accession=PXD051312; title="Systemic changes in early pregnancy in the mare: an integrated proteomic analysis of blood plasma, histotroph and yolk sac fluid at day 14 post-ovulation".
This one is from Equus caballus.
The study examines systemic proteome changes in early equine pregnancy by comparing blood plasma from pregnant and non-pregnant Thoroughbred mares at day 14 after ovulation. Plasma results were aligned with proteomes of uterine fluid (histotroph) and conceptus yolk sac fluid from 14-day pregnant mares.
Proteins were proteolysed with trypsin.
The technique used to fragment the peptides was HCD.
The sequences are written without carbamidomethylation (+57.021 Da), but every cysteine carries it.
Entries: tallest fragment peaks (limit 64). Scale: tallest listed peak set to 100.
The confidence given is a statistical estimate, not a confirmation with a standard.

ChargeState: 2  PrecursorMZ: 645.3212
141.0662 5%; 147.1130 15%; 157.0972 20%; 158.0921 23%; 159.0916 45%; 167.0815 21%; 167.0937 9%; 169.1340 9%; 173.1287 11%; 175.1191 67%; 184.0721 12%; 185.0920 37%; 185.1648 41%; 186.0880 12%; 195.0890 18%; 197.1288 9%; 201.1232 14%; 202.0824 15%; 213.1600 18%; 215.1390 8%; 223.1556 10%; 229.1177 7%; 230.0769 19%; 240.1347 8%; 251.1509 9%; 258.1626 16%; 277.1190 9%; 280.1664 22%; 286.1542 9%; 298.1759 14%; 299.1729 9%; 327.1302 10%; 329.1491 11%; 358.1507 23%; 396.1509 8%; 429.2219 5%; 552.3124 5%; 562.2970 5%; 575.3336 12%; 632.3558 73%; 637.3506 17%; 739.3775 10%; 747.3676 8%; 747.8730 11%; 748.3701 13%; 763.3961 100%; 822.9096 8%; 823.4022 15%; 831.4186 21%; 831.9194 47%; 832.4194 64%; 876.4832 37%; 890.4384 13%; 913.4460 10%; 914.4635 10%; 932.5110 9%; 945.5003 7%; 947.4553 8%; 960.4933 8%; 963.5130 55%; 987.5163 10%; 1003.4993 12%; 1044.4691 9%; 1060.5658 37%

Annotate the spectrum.
175.1191 y1; 575.3336 y5; 632.3558 y6; 763.3961 y7; 876.4832 y8; 963.5130 y9; 1060.5658 y10; 230.0769 b2; 327.1302 b3; 158.0921 y1-NH3; 945.5003 y9-H2O; 396.1509 b4-H2O; 202.0824 a2; 280.1664 internal-PSI-H2O; 298.1759 internal-PSI

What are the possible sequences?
{"NDPSIMGGMIVR": 0.99}

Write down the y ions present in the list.
y1, y5, y6, y7, y8, y9 and y10.

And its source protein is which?
ATP synthase peripheral stalk subunit OSCP, mitochondrial (ATP5PO, A0A9L0SXV8), residues 191 to 202.